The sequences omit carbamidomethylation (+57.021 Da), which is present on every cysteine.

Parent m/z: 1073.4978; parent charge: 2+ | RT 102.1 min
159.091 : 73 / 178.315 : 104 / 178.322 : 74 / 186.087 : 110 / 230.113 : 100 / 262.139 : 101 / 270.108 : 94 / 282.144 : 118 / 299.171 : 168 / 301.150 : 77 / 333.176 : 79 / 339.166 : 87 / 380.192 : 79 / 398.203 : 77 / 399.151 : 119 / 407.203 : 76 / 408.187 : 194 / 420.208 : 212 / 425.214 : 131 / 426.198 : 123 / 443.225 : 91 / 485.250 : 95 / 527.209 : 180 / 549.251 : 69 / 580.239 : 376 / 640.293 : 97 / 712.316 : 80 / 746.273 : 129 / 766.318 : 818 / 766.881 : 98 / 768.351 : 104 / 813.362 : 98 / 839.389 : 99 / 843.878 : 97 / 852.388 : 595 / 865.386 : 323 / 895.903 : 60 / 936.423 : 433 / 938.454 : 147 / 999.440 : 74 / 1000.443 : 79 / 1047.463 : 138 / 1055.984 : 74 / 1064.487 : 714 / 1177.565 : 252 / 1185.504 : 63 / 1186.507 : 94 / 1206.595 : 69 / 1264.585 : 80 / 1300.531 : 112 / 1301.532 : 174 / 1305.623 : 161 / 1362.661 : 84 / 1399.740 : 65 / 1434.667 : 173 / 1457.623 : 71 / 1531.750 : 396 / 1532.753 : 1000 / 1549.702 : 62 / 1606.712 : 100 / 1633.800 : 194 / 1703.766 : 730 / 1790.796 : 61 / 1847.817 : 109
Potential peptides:
1) QGLGSPGDEQLQAVWCSADK (confidence 0.99)
Modified residues: only the fixed ones
Molecular formula: C90H140N26O33S
Bonds covered: 17 of 19
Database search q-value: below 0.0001
Neutral mass: 2144.981 Da
Residues whose order the peaks leave open: Q1-G2, D19-K20
Fragment matches:
y6 766.318
y15 1703.766
y9 1064.487
y15++ 852.388
y8 936.423
y5 580.239
y7 865.386
y10 1177.565
y4 420.208
int. PGDEQ 527.209
y12 1434.667
b3 299.171
y11 1305.623
y9-NH3 1047.463
b5-H2O 425.214
b5-NH3 426.198
int. PGDE 399.151
b3-NH3 282.144
b2 186.087
y17 1847.817
y2 262.139
y14 1606.712
y15-NH3++ 843.878
int. PGDEQL 640.293
int. QAVW 485.250
int. PGD 270.108
b5 443.225
b4-NH3 339.166
b14-H2O 1362.661
b13-NH3 1264.585
y3 333.176
immonium W 159.091
y13 1549.702
y16 1790.796
y16++ 895.903

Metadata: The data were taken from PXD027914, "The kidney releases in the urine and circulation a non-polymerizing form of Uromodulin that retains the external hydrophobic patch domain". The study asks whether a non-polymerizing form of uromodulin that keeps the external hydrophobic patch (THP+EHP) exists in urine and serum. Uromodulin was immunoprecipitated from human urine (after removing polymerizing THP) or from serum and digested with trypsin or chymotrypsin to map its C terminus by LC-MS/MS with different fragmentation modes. Recorded for this sample: organism: Homo sapiens; method: Orbitrap Fusion Lumos, trypsin digest, EThcD. Digestion protease: trypsin. Fragmentation was done with HCD.